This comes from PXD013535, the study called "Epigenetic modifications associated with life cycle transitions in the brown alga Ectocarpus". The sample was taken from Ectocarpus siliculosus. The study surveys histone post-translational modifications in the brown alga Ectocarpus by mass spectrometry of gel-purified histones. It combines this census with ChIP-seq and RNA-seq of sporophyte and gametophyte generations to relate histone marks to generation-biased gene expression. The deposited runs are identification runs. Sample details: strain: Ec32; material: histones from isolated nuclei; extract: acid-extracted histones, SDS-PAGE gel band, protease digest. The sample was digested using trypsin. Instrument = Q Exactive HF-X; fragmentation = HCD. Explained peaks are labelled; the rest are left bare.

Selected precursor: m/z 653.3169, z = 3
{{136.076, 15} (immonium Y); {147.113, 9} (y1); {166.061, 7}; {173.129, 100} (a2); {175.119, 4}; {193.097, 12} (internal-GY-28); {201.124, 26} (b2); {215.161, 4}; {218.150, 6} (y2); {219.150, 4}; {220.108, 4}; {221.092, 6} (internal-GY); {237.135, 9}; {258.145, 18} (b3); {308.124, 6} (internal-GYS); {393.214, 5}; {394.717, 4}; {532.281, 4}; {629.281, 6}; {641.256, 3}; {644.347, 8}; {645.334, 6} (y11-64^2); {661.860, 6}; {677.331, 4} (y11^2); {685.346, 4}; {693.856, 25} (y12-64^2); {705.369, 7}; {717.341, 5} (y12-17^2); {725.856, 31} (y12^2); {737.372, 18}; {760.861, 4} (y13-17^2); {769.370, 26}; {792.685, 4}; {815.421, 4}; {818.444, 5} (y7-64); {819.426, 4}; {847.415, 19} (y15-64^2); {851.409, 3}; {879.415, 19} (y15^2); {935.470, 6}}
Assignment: SLGYSPTNQQLKEM[Oxidation]M[Oxidation]AK
Reliability: 99%
Not ruled out: -
PTMs: oxidation on M14 and oxidation on M15 | Chemical formula: C82H136N22O29S2 | Calculated mass: 1956.9285 Da | Precursor mass error: +0.2 ppm | Explained intensity: 69% | Backbone bonds with an ion: 6 of 16 | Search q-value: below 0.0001 | Order not fixed by the main ion series: S1-L2, Y4-S5, T7-M15